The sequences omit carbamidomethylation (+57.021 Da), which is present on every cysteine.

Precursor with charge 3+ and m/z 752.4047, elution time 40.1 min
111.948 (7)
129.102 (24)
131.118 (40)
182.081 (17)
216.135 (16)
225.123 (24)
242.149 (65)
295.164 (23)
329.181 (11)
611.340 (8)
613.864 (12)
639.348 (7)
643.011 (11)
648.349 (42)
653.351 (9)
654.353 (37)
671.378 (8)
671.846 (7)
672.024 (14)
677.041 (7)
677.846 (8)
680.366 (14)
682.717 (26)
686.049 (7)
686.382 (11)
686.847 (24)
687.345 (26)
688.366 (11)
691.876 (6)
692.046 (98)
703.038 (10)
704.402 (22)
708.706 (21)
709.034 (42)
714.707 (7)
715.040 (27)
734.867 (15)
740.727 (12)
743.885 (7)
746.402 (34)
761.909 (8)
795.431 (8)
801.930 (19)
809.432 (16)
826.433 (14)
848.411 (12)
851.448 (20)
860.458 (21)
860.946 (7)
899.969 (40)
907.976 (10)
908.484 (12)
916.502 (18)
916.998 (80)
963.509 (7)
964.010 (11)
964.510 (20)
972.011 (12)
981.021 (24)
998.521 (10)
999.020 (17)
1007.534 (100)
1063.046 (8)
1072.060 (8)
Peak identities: 182.081 [y1], 216.135 [internal SK], 225.123 [b2-NH3], 242.149 [b2], 295.164 [y2], 329.181 [b3], 639.348 [y10-NH3²⁺], 643.011 [y15³⁺], 653.351 [y5], 672.024 [y16³⁺], 680.366 [b11²⁺], 704.402 [y11²⁺], 714.707 [y17³⁺], 746.402 [precursor-H2O³⁺], 761.909 [y12²⁺], 801.930 [b13²⁺], 826.433 [y13²⁺], 848.411 [b7], 899.969 [y14²⁺], 907.976 [b15-NH3²⁺], 908.484 [b15-NH3²⁺ isotope], 916.502 [b15²⁺], 964.010 [y15²⁺], 964.510 [y15²⁺ isotope], 972.011 [b16-H2O²⁺], 981.021 [b16²⁺], 998.521 [y16-H2O²⁺], 999.020 [y16-NH3²⁺], 1007.534 [y16²⁺], 1063.046 [y17-NH3²⁺]
Proposed peptide: IQSKFEDLNKRKDTKEIY
Assignment confidence: 0.99
Competing matches: none
Modifications: none
Chemical formula: C100H163N27O32
Calculated monoisotopic mass: 2254.1957 Da
Mass error: -1.5 ppm
Explained intensity: 46%
Bonds covered: 12 of 17
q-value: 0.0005
Neutral mass: 2254.192 Da

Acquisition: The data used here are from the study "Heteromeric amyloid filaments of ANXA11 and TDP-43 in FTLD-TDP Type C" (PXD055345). Source species: Homo sapiens. Conditions of this sample: material: prefrontal cortex, sarkosyl-insoluble filament extract; clinical group: FTLD-TDP type C; extract: sarkosyl-insoluble, chymotrypsin digest; fraction: 4. The enzyme used for digestion was chymotrypsin. The fragmentation method was HCD, and the measurements were made on Q Exactive Plus.